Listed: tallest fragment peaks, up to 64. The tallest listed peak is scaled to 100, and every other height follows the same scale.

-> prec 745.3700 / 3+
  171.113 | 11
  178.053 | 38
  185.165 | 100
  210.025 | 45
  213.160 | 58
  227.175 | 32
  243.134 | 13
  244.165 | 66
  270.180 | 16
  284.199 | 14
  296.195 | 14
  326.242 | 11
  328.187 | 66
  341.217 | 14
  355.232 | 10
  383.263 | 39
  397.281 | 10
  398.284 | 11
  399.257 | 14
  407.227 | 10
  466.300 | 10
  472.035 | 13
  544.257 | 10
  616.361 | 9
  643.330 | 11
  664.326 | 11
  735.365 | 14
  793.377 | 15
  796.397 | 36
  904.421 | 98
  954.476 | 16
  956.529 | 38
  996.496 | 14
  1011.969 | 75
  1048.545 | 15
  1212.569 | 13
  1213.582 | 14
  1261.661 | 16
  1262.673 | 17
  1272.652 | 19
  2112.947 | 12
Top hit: VLDVGC[Carbamidomethyl]GGGFHSSLLAEQYPK [0.90]
Mods: carbamidomethylation on C6
Theoretical neutral mass: 2233.0838 Da
Share of listed intensity explained: 44%
Bond coverage: 8 of 20
Organism: Caenorhabditis elegans
Order not fixed by the main ion series: V1-L2, G5-F10, H11-L15, E17-Q18, P20-K21
Explained peaks: 185.165 is a(2); 213.160 is b(2); 227.175 is int(LL); 244.165 is y(2); 328.187 is b(3); 407.227 is y(3); 664.326 is y(5); 735.365 is y(6); 904.421 is y(17) 2+; 1272.652 is y(11)

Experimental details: Sample organism: Caenorhabditis elegans. Conditions of this sample: material: whole worms; extract: tryptic digest of worm lysate. The peptides result from digestion with trypsin. The instrument was Q Exactive.